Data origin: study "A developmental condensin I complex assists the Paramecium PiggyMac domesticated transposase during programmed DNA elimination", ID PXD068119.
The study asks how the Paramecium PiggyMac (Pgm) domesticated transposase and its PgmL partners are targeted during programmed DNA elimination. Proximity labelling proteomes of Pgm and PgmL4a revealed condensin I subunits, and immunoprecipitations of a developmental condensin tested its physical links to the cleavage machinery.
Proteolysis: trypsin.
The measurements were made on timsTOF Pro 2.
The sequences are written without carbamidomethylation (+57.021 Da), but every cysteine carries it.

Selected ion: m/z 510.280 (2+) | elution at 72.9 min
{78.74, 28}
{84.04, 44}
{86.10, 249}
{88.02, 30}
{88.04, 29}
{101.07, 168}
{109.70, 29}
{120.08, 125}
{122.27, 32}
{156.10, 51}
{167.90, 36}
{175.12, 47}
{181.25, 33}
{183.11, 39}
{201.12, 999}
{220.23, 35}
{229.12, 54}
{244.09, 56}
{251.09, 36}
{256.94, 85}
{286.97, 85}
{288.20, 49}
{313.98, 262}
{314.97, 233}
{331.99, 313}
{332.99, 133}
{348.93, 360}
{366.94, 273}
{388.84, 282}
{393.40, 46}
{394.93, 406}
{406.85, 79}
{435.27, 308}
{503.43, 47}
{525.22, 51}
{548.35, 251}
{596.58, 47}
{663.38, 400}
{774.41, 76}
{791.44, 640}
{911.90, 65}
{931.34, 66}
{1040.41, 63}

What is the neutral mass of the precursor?
The neutral mass is 1018.545 Da, from (m/z − 1.00728) × 2.

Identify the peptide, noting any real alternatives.
DIQDIFLR - 99%

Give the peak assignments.
| m/z | ion |
|---|---|
| 175.12 | y1 |
| 288.20 | y2 |
| 435.27 | y3 |
| 548.35 | y4 |
| 663.38 | y5 |
| 791.44 | y6 |
| 229.12 | b2 |
| 774.41 | y6-NH3 |
| 88.04 | a1 |
| 201.12 | a2 |
| 244.09 | int(QD) |
| 84.04 | Imm-Q-NH3 |
| 86.10 | Imm-L/I |
| 101.07 | Imm-Q |
| 120.08 | Imm-F |

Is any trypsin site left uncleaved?
No site was missed.

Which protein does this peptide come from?
RNA helicase (GSPATT00025153001, A0EAV2), residues 198 to 205 (not unique: other genes encoding it, 1).